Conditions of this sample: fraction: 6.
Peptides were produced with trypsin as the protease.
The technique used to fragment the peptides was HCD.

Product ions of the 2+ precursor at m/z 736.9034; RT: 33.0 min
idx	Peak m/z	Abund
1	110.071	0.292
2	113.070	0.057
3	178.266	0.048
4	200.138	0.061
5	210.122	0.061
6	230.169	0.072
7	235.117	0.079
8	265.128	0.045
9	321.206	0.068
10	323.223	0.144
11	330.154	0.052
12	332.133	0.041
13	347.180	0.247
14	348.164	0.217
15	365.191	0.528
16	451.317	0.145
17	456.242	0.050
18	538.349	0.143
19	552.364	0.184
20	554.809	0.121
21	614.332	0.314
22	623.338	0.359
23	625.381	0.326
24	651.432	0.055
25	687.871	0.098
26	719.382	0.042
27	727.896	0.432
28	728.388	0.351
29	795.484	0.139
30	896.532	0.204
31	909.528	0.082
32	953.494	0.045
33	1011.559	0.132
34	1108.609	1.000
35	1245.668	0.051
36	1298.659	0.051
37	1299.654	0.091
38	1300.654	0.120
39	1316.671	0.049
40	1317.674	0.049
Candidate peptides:
* QVHPDTGISSK(+304.21) (99%)
PTMs: a TMTpro tag on K11 | Chemical formula: C57[13C]7H106N16[15N]2O21 | Precursor error: -2.2 ppm | Cleavages seen: 8 of 10 | Observed mass: 1471.792 Da | Stretches of unproven order: Q1-V2, G7-I8
Fragment ions:
m/z 110.071: immonium H
m/z 200.138: a_2
m/z 210.122: b_2-H2O
m/z 235.117: internal-HP
m/z 347.180: b_3-H2O
m/z 348.164: b_3-NH3
m/z 365.191: b_3
m/z 451.317: y_1
m/z 538.349: y_2
m/z 554.809: y_8++
m/z 614.332: y_9-H2O++
m/z 623.338: y_9++
m/z 625.381: y_3
m/z 727.896: prec-H2O++
m/z 728.388: prec-NH3++
m/z 795.484: y_5
m/z 896.532: y_6
m/z 1011.559: y_7
m/z 1108.609: y_8
m/z 1245.668: y_9